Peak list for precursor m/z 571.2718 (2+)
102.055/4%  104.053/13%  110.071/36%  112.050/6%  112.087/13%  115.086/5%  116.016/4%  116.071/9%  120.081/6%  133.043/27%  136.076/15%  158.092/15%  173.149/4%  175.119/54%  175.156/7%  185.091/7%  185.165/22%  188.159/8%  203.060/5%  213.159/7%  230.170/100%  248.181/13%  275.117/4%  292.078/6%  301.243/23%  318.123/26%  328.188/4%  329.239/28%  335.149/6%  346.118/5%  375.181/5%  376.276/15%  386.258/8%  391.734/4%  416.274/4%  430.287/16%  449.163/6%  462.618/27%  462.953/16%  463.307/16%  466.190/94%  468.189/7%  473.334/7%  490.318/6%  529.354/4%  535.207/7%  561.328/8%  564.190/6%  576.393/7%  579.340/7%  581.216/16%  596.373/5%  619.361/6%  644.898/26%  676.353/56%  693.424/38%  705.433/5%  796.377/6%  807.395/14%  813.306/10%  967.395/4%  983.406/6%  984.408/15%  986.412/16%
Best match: (+229.16)-VTMN(+0.98)MC(+57.02)R, almost certain
Mass error: -0.2 ppm
Intensity explained: 54%
Backbone bonds with an ion: 6 of 6
Protein: Alpha-2-macroglobulin (A2M, Q7SIH1)
Location: 264-270
Organism: Bos taurus
What each peak is:
104.053 imm M
112.087 imm R-NH3
133.043 imm C(cam)
158.092 y1-NH3
175.119 y1
230.170 cleaved tag
301.243 a1
318.123 y2-NH3
329.239 b1
335.149 y2
430.287 b2
449.163 y3-NH3
466.190 y3
561.328 b3
564.190 y4-NH3
581.216 y4
676.353 b4
807.395 b5
813.306 y6

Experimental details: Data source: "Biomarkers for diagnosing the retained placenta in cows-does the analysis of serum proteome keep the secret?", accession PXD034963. Taxonomy: Bos taurus. Experimental condition: material: serum; time: 12-24 h after calving; mixed groups: retained placenta and physiologic puerperium samples plus pooled internal standard. The digesting enzyme was trypsin. MS used: Q Exactive.